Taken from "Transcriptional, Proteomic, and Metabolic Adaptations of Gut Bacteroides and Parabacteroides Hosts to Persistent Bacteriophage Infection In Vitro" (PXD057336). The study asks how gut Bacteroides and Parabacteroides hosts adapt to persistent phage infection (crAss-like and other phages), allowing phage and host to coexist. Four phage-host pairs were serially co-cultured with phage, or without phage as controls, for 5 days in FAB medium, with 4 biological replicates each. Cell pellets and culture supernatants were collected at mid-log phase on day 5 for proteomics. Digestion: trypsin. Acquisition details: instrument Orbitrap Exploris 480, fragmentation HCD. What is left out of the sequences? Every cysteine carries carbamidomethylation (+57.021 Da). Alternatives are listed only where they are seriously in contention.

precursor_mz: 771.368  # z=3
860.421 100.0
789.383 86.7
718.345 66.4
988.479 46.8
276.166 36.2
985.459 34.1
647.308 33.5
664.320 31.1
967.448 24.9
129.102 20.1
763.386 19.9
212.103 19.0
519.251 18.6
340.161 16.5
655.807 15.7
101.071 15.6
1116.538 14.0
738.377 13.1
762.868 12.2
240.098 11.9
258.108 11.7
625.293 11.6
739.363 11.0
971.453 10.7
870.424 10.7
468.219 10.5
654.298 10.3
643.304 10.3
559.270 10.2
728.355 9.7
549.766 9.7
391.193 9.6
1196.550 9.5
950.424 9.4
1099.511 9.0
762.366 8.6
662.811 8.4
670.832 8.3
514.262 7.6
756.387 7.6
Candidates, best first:
#1 EQKQELNDPNQQAAAQQDTR: confident
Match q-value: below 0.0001; Source protein: Protein translocase subunit SecA (secA, A0A6N2WLR3); Residues: 1043-1062; Protein's organism: Bacteroides intestinalis; Neutral mass: 2311.082 Da; Order taken from the database: K3-Q4, P9-N10, T19-R20
Labelled peaks:
860.421 100.0 [y8]
789.383 86.7 [y7]
718.345 66.4 [y6]
988.479 46.8 [y9]
276.166 36.2 [y2]
985.459 34.1 [b8]
647.308 33.5 [y5]
664.320 31.1 [y12^2+]
967.448 24.9 [b8-H2O]
129.102 20.1 [n/a]
763.386 19.9 [n/a]
212.103 19.0 [int PN]
519.251 18.6 [y4]
340.161 16.5 [int PNQ]
655.807 15.7 [y12-NH3^2+]
101.071 15.6 [imm Q]
1116.538 14.0 [y10]
738.377 13.1 [b6-H2O]
762.868 12.2 [n/a]
240.098 11.9 [b2-H2O]
258.108 11.7 [b2]
625.293 11.6 [b5-H2O]
739.363 11.0 [b6-NH3]
971.453 10.7 [y9-NH3]
870.424 10.7 [b7]
468.219 10.5 [int PNQQ]
654.298 10.3 [b11-NH3^2+]
643.304 10.3 [b5]
559.270 10.2 [n/a]
728.355 9.7 [y19^3+]
549.766 9.7 [y10-H2O^2+]
391.193 9.6 [y3]
1196.550 9.5 [b10]
950.424 9.4 [n/a]
1099.511 9.0 [y10-NH3]
762.366 8.6 [n/a]
662.811 8.4 [b11^2+]
670.832 8.3 [n/a]
514.262 7.6 [b4]
756.387 7.6 [b6]